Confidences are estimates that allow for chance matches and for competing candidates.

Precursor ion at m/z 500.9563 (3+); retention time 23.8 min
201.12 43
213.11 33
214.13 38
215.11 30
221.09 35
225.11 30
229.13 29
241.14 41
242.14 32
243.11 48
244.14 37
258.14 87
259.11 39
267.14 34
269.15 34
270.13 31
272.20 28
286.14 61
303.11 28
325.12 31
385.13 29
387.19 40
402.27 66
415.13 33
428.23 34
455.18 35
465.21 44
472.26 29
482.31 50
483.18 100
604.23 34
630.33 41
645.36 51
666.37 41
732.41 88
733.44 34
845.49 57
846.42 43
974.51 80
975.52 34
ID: LKWVEISNEVRK
Assignment confidence: confident
Mods: none
Molecular formula: C68H113N19O19
Monoisotopic mass: 1499.8460 Da
Mass error: +0.7 ppm
Share of listed intensity explained: 34%
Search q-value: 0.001
Source protein: Nucleolar transcription factor 1 (UBTF, P17480)
Location: 70-81
Protein's organism: Homo sapiens
Precursor neutral mass: 1499.847 Da
Peak assignments: 214.13 is a2, 303.11 is y2, 385.13 is b6++, 402.27 is y3, 428.23 is b3, 630.33 is y10++, 645.36 is y5, 732.41 is y6, 733.44 is y6 isotope, 845.49 is y7, 974.51 is y8, 975.52 is y8 isotope

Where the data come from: The specimen is from Homo sapiens. Sample details: strain: HEK293A; material: cells; genotype: co-transfected NTD-RRP1B and CTD-PP1g split TurboID; treatment: biotin labeling; time: 4 h biotin labeling; extract: streptavidin affinity purification, on-bead digestion. Digest: trypsin. MS instrument: LTQ Orbitrap | fragmentation: HCD. Expect fragment mass errors of up to 0.5 m/z.